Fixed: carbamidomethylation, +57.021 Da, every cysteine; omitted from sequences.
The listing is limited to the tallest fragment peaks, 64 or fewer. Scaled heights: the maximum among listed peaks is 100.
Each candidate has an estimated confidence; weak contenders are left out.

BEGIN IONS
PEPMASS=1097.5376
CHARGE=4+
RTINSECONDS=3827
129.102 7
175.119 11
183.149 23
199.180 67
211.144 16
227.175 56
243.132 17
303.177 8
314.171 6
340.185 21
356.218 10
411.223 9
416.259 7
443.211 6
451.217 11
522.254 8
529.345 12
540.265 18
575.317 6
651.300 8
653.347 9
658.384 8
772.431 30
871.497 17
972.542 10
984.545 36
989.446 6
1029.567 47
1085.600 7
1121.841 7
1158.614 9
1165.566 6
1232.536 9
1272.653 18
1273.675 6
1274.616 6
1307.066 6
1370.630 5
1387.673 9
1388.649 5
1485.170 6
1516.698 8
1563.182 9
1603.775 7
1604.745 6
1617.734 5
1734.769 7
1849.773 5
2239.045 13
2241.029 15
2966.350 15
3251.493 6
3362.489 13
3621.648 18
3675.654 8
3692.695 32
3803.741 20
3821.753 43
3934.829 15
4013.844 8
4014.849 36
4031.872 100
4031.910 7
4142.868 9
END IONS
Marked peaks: y1 at 175.119, y2 at 303.177, y3 at 416.259, y4 at 529.345, y5 at 658.384, y6 at 772.431, y7 at 871.497, y8 at 972.542, y9 at 1029.567, y10 at 1158.614, y11 at 1272.653, y12 at 1387.673, y13 at 1516.698, y14 at 1603.775, y15 at 1734.769, y17++ at 989.446, y19 at 2239.045, y23++ at 1370.630, y28 at 3251.493, y31 at 3621.648, y32 at 3692.695, y33 at 3821.753, y33+++ at 1274.616, y34 at 3934.829, y35 at 4031.910, b2 at 227.175, b3 at 356.218, y28-NH3++ at 1617.734, y29-NH3 at 3362.489, y32-NH3 at 3675.654, y33-H2O at 3803.741, y35-H2O at 4013.844, y35-NH3 at 4014.849, y36-H2O at 4142.868, a2 at 199.180, int. PL-CO at 183.149, int. PL at 211.144, int. LE at 243.132, int. LEA at 314.171, int. LEP at 340.185, int. PLEA at 411.223, int. LEAE at 443.211, int. PLEAE at 540.265, int. PLEAEI at 653.347
Hits:
1. LLEPLEAEIQQGVNLKEEDFNKDMSEDNEGTVNELLQR (firm, 99%)
Elemental formula: C186H300N50O70S
Monoisotopic mass: 4386.1173 Da
Error: +0.9 ppm
Share of listed intensity explained: 72%
Backbone bonds with an ion: 25 of 37
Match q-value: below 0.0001
From protein: Dystrophin (Dmd, P11531)
Protein positions: 1795-1832
Organism: Mus musculus
Measured neutral mass: 4386.121 Da
Order not shown by the fragments: E8-Q10, Q11-L15, K16-D19, F20-N21, K22-D23

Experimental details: Derived from Mus musculus. Sample conditions: material: heart. Digestion was done with trypsin. Data were collected on Q Exactive.